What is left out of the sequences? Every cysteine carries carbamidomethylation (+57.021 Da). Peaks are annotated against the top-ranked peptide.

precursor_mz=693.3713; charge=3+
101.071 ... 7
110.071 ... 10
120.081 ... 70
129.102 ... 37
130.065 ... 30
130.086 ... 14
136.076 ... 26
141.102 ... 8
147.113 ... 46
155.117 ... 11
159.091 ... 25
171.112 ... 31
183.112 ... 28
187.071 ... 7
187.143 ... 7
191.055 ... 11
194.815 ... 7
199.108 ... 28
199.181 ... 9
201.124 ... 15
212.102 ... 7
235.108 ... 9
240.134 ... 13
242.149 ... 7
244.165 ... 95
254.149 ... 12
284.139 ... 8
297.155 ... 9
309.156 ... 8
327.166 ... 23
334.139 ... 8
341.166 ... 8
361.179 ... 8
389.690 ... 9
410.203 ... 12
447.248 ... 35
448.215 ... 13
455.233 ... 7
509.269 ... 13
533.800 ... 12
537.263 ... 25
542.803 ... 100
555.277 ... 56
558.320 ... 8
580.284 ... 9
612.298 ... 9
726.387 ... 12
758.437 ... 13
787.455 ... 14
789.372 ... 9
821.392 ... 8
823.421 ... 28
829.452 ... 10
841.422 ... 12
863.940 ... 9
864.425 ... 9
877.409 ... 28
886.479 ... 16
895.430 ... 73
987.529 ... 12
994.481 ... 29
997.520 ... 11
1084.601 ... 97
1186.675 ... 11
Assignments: 147.113 y1 +K, 244.165 y2 +P, 558.320 y5 +QSV, 758.437 y7 +TV, 1084.601 y11, 542.803 y11++, 240.134 b3 +PAA, 327.166 b4 +S, 555.277 b6 +ID, 895.430 b9 +PWG, 129.102 y1-H2O, 130.086 y1-NH3, 533.800 y11-H2O++, 309.156 b4-H2O, 537.263 b6-H2O, 877.409 b9-H2O, 141.102 a2, 171.112 PT-CO internal, 183.112 SI-H2O internal, 199.108 PT internal, 201.124 SI internal, 254.149 GVP internal, 284.139 PW internal, 101.071 imm(Q), 159.091 imm(W)
Candidate peptides:
- PAASIDPWGVPTGATVQSVPK 0.99
Modifications: none | Matched intensity: 60% | Bonds covered: 9 of 20

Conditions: The sample was sourced from Homo sapiens. Sample conditions: material: colorectal tissue, microdissected cells (FFPE); clinical group: adenoma. Proteins were subjected to digestion with trypsin. MS2 fragmentation method: HCD.